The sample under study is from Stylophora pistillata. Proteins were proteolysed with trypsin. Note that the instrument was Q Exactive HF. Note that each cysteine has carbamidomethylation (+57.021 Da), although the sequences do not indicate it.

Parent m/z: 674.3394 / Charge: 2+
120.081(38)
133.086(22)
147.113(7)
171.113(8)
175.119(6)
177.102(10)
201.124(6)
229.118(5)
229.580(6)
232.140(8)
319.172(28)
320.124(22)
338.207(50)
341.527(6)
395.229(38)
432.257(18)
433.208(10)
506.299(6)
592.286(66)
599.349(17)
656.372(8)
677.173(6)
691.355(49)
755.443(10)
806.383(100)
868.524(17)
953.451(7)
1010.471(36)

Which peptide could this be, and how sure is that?
[Gln->pyro-Glu]-QILGFDVCLSGR (confident, 99%)

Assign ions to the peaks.
175.119 = y1 | 232.140 = y2 | 319.172 = y3 | 432.257 = y4 | 592.286 = y5 | 691.355 = y6 | 806.383 = y7 | 953.451 = y8 | 1010.471 = y9 | 338.207 = b3 | 395.229 = b4 | 171.113 = internal LG | 201.124 = internal LS | 320.124 = internal GFD | 433.208 = internal LGFD | 120.081 = immonium F

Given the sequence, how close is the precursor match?
The calculated m/z comes out at 674.3399, for an error of -0.8 ppm.

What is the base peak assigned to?
The peak at m/z 806.383 comes from y7, that is, the last 7 residues (DVCLSGR), charge 1+.